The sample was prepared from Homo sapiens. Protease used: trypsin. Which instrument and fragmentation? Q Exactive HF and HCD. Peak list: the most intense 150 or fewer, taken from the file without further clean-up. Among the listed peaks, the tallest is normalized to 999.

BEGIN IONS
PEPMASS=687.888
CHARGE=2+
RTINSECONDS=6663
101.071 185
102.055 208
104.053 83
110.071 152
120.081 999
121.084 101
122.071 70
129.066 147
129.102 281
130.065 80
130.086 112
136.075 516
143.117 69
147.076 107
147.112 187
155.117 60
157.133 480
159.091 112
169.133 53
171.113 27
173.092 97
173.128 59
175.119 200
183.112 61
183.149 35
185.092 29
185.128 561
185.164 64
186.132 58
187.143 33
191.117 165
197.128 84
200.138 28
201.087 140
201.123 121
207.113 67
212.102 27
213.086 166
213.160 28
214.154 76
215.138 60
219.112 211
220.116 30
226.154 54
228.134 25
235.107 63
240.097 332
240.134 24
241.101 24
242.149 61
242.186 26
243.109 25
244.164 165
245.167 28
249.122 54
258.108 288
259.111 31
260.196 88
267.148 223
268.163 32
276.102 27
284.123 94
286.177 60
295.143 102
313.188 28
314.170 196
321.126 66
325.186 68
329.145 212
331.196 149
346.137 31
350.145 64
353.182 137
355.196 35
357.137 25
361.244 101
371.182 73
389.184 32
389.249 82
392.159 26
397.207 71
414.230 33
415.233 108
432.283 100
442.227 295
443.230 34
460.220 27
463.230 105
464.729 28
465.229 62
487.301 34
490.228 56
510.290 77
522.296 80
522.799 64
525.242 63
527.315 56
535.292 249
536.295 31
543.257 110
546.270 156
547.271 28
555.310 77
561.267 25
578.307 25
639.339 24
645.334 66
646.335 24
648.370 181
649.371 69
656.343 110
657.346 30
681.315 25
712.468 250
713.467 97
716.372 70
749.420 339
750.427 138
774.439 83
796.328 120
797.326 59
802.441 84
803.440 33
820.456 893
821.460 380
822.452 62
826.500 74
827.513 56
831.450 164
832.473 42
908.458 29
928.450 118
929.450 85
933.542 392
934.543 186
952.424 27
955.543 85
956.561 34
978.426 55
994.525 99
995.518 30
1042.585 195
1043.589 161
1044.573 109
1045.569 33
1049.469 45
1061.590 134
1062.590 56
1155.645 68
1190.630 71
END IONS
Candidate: LAEQIATLCATLK (firm)
Monoisotopic mass: 1373.7588 Da
Species: Homo sapiens
Precursor neutral mass: 1373.761 Da
Order taken from the database: L1-A2
Ion assignments:
101.07,Q immonium
102.06,E immonium
129.10,y1-H2O+
130.09,y1-NH3+
147.11,y1+
157.13,a2+
185.13,b2+
186.13,b2+ 13C
242.19,y2-H2O+
260.20,y2+
276.10,internal CAT
286.18,a3+
313.19,internal QIA
314.17,b3+
329.15,internal AEQ
361.24,y3+
389.18,internal ATLC
414.23,a4+
432.28,y4+
442.23,b4+
443.23,b4+ 13C
522.30,y10-H2O++
522.80,y10-H2O++ 13C
527.32,a5+
535.29,y5+
536.30,y5+ 13C
555.31,b5+
648.37,y6+
649.37,y6+ 13C
749.42,y7+
750.43,y7+ 13C
802.44,y8-H2O+
803.44,y8-H2O+ 13C
820.46,y8+
821.46,y8+ 13C
933.54,y9+
934.54,y9+ 13C
1044.57,y10-NH3+
1045.57,y10-NH3+ 13C
1061.59,y10+
1062.59,y10+ 13C
1190.63,y11+